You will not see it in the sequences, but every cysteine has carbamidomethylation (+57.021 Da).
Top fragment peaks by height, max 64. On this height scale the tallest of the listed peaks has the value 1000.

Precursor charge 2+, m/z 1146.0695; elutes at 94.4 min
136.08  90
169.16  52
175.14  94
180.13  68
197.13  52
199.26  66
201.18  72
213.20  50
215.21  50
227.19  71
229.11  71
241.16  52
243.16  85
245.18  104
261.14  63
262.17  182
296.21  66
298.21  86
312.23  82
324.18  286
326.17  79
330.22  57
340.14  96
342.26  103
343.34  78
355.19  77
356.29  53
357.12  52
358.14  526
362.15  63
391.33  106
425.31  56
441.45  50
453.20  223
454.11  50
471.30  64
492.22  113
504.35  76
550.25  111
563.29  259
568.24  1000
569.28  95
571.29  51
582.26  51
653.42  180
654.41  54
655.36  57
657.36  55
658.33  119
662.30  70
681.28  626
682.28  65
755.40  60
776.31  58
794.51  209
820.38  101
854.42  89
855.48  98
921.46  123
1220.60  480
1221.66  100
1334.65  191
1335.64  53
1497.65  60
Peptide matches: {"[-17.0265]-QVLEDILYNPTTTSAVATESR": "99%"}
PTMs: cyclisation to pyroglutamate on the N-terminus
Molecular formula: C99H159N25O37
Calculated mass: 2290.1329 Da
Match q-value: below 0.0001
Species: Salmonella phage
Residues the ladder does not order: Q1-L3, P10-T12, S14-A15
Assignments: 175.14 -> y1, 262.17 -> y2, 391.33 -> y3, 492.22 -> y4, 563.29 -> y5, 662.30 -> y6, 820.38 -> y8, 921.46 -> y9, 1220.60 -> y12, 1334.65 -> y13, 1497.65 -> y14, 324.18 -> b3, 453.20 -> b4, 568.24 -> b5, 681.28 -> b6, 794.51 -> b7, 245.18 -> y2-NH3, 550.25 -> b5-H2O, 776.31 -> b7-H2O, 296.21 -> a3, 425.31 -> a4, 653.42 -> a6, 136.08 -> Imm-Y, 454.11 -> b4+i, 569.28 -> b5+i, 682.28 -> b6+i, 1221.66 -> y12+i, 1335.64 -> y13+i

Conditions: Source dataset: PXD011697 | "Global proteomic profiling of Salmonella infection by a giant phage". Sample: Salmonella phage SPN3US. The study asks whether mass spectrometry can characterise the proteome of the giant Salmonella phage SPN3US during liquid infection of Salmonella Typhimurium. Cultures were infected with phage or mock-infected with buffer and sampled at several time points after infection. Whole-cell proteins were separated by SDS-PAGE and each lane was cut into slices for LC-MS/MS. Conditions of this sample: material: cells; medium: M9CA medium with glucose. The digestion used trypsin. The mass spectrometer was Orbitrap Fusion Lumos. Fragment masses are of low resolution, good to about 0.5 m/z.